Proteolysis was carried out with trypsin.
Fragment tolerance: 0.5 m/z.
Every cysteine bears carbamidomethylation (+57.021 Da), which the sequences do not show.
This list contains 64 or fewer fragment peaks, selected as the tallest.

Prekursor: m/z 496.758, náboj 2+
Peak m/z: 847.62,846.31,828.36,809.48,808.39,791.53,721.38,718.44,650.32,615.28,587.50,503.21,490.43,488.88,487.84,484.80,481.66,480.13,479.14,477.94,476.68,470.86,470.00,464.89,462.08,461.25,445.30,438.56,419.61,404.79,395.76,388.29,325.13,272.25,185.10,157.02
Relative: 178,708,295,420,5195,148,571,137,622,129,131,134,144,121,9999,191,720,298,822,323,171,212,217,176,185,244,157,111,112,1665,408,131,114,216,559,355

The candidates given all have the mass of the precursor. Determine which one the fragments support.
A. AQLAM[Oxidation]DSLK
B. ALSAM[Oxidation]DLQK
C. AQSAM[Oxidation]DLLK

B

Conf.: 0.99
Annotation: 157.02 is a2+ | 185.10 is b2+ | 272.25 is b3+ | 388.29 is y3+ | 395.76 is y7-H2O++ | 404.79 is y7++ | 461.25 is y8++ | 487.84 is precursor-H2O++ | 650.32 is y5+ | 721.38 is y6+ | 808.39 is y7+ | 809.48 is y7+ isotope | 828.36 is b8-H2O+ | 846.31 is b8+